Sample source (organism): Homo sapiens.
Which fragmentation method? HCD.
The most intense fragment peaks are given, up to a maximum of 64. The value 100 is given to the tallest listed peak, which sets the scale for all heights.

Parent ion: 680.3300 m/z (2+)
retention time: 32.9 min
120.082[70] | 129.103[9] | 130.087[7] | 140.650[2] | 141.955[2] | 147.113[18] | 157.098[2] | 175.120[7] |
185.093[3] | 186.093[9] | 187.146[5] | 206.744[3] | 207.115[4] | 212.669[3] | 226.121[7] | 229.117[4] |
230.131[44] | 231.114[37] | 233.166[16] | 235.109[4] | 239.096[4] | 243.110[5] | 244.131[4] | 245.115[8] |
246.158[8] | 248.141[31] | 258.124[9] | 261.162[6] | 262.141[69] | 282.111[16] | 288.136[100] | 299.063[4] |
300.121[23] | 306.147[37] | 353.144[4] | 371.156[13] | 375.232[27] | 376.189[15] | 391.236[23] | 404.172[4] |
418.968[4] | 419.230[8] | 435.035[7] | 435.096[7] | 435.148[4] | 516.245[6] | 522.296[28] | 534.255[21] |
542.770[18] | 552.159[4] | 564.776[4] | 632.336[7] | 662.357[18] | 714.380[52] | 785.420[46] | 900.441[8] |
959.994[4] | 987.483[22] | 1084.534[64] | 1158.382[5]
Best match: QFPSDAPLEEAR
P(correct): 0.90
Precursor mass error: -0.9 ppm
Explained intensity: 41%
Organism: Homo sapiens
Measured neutral mass: 1358.645 Da
Fragment assignments:
y1 175.120
y2 246.158
y6 714.380
y7 785.420
y8 900.441
y9 987.483
y10 1084.534
y10^2 542.770
y10-NH3^2 534.255
b2-H2O 258.124
a2 248.141
int PSD-H2O 282.111
int PSD 300.121
int PSDA 371.156
imm F 120.082